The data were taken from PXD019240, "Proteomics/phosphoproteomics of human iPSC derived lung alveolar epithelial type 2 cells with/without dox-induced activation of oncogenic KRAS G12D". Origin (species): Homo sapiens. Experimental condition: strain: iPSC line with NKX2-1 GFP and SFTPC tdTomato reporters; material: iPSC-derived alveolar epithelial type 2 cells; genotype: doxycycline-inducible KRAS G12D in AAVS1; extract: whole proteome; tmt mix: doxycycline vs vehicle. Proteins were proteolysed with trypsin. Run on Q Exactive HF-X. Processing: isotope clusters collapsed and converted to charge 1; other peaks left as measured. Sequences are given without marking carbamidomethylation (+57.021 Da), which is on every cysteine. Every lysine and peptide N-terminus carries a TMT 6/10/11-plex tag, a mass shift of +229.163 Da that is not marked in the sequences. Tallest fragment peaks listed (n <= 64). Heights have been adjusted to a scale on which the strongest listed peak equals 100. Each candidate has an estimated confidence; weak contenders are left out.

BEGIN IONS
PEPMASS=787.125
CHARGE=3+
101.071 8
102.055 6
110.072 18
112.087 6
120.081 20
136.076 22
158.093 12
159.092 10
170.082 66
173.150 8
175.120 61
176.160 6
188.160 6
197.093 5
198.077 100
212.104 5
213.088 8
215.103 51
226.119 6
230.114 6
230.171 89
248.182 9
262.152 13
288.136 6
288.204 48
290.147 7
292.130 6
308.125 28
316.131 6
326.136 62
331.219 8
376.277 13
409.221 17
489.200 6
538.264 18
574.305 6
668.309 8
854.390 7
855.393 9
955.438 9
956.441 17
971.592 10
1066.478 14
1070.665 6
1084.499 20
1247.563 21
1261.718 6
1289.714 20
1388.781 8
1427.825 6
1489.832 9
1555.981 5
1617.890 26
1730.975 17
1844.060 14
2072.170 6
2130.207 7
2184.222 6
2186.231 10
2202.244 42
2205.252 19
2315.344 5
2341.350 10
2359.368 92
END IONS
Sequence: TNETEQKVTQILVELR
Match probability: 99%
Calculated mass: 2358.3524 Da
Bonds covered: 11 of 15
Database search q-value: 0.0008
Protein's organism: Homo sapiens
Residues whose order the peaks leave open: N2-E3, T4-E5, Q6-K7, V13-E14
Peaks accounted for: 101.071: imm(Q), 102.055: imm(E), 112.087: imm(R-NH3), 158.093: y1-NH3, 175.120: y1, 230.171: whole tag, 288.204: y2, 331.219: b1, 574.305: b3, 971.592: y8, 1070.665: y9, 1261.718: a7, 1289.714: b7, 1388.781: b8, 1489.832: b9, 1555.981: y11, 1617.890: b10, 1730.975: b11, 1844.060: b12, 2072.170: b14, 2359.368: prec